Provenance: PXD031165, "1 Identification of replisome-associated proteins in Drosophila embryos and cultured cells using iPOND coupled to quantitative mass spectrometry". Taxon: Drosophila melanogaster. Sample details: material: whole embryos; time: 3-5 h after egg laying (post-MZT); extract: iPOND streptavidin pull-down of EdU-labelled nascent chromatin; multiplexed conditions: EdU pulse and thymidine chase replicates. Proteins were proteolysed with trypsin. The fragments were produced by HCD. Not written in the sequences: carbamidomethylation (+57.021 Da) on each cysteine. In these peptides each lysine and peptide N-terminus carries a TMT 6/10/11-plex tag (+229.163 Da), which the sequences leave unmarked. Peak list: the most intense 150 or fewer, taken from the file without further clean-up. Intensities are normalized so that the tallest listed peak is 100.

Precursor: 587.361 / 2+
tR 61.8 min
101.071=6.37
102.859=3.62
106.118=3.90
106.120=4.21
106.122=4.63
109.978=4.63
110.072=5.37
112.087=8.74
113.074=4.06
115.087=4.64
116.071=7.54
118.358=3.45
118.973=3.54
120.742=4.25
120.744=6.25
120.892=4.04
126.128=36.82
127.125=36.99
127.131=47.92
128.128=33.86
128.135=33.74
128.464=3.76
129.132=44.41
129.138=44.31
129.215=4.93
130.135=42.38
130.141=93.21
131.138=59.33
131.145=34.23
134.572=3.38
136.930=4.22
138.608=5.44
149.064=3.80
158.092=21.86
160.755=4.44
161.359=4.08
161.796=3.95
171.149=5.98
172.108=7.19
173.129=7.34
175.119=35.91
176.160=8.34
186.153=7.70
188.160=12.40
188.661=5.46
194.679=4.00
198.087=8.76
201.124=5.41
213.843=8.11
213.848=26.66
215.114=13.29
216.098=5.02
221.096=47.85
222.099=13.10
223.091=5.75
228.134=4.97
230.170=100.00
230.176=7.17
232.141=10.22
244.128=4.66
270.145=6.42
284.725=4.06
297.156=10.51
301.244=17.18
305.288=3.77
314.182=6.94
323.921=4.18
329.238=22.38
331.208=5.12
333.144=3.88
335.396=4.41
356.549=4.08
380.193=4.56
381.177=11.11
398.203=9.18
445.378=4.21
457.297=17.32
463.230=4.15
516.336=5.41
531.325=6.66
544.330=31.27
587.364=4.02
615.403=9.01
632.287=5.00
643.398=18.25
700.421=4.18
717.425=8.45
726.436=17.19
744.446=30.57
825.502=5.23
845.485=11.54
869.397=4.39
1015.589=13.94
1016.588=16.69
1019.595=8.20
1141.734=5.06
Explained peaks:
mz,ion
230.170,intact tag
130.141,reporter
131.138,reporter
127.131,reporter
129.132,reporter
129.138,reporter
130.135,reporter
127.125,reporter
126.128,reporter
175.119,y1
131.145,reporter
128.128,reporter
128.135,reporter
544.330,b3
744.446,b5
329.238,b1
158.092,y1-17
643.398,b4
457.297,b2
726.436,b5-18
301.244,a1
215.114,y2-17
845.485,y8
232.141,y2
615.403,a4
112.087,imm R-17
717.425,y7
314.182,y3-17
531.325,y5
101.071,imm Q
516.336,a3
825.502,b6-18
331.208,y3
587.364,precursor^2+
First choice: VQSVTVVGR 0.99
Theoretical neutral mass: 1172.7080 Da | Cleavages seen: 8 of 8 | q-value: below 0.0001